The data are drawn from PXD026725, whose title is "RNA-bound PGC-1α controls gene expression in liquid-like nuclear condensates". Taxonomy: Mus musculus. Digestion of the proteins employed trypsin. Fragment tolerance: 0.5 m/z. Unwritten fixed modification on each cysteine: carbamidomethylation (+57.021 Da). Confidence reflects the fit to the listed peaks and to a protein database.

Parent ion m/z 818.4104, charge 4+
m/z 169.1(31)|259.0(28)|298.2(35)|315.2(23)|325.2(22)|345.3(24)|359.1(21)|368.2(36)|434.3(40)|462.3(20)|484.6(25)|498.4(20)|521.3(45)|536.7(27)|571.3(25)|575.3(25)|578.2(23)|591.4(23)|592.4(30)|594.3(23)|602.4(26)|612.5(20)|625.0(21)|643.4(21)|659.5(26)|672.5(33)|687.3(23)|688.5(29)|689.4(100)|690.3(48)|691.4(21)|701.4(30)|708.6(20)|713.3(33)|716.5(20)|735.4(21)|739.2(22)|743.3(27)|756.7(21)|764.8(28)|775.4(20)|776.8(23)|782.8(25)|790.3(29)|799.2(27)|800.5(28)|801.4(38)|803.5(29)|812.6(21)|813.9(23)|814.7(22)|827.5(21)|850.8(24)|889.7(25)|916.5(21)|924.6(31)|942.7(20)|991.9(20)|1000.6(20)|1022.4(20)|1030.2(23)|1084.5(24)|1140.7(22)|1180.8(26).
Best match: TPVVTGTGPNFSLGELQGHLAYDLNPASAGMR, probability 90%
Modifications: none; Formula: C143H224N40O46S; Calculated mass: 3269.6139 Da; Mass error: -0.4 ppm; Intensity explained: 32%; Bond coverage: 11 of 31; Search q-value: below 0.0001; Protein match: Nuclear factor 1 C-type (Nfic, P70255); Location: 237-268; Neutral mass: 3269.612 Da; Order not shown by the fragments: T1-V3, V4-T5, G6-G8, P9-N10, F11-L13, G14-D23, A29-R32
Fragment assignments:
m/z 169.1(31) ?|259.0(28) ?|298.2(35) b3|315.2(23) ?|325.2(22) ?|345.3(24) y7++ or y3-H2O|359.1(21) ?|368.2(36) ?|434.3(40) y4|462.3(20) ?|484.6(25) ?|498.4(20) b5|521.3(45) y5|536.7(27) ?|571.3(25) ?|575.3(25) y6-NH3|578.2(23) ?|591.4(23) ?|592.4(30) y6|594.3(23) ?|602.4(26) ?|612.5(20) ?|625.0(21) ?|643.4(21) ?|659.5(26) ?|672.5(33) ?|687.3(23) ?|688.5(29) ?|689.4(100) y7|690.3(48) y7 isotope|691.4(21) ?|701.4(30) ?|708.6(20) ?|713.3(33) b8|716.5(20) ?|735.4(21) ?|739.2(22) ?|743.3(27) ?|756.7(21) ?|764.8(28) ?|775.4(20) ?|776.8(23) ?|782.8(25) ?|790.3(29) ?|799.2(27) ?|800.5(28) ?|801.4(38) ?|803.5(29) y8|812.6(21) ?|813.9(23) ?|814.7(22) ?|827.5(21) ?|850.8(24) ?|889.7(25) ?|916.5(21) y9|924.6(31) b10|942.7(20) ?|991.9(20) ?|1000.6(20) y19++|1022.4(20) ?|1030.2(23) b21-H2O++|1084.5(24) ?|1140.7(22) b12-H2O|1180.8(26) ?.